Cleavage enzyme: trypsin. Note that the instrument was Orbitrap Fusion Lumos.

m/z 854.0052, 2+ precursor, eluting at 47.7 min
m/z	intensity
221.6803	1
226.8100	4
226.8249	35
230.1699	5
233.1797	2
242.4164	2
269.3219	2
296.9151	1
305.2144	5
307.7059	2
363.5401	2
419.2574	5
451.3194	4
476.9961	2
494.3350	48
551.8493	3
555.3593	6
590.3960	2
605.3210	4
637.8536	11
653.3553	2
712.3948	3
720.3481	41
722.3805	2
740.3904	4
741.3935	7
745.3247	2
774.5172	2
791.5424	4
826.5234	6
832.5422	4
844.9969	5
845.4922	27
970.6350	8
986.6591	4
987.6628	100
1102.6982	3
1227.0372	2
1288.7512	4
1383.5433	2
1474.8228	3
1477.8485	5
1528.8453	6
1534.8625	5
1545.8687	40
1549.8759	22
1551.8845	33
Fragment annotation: y1 (451.3194) | y4 (791.5424) | y6 (987.6628) | y6^2 (494.3350) | y7 (1102.6982) | y7^2 (551.8493) | y9 (1288.7512) | b1 (419.2574) | b3 (605.3210) | b4 (720.3481) | y2-NH3 (590.3960) | y4-NH3 (774.5172) | y6-NH3 (970.6350) | parent-H2O^2 (844.9969) | parent-NH3^2 (845.4922) | whole tag (305.2144)
Suggested sequence: [+304.2071]-NGEDPVAIRK[+304.2071] (0.98)
Error: -0.8 ppm | Bond coverage: 5 of 9 | Observed mass: 1705.996 Da | Order not fixed by the main ion series: G2-E3, P5-V6, A7-R9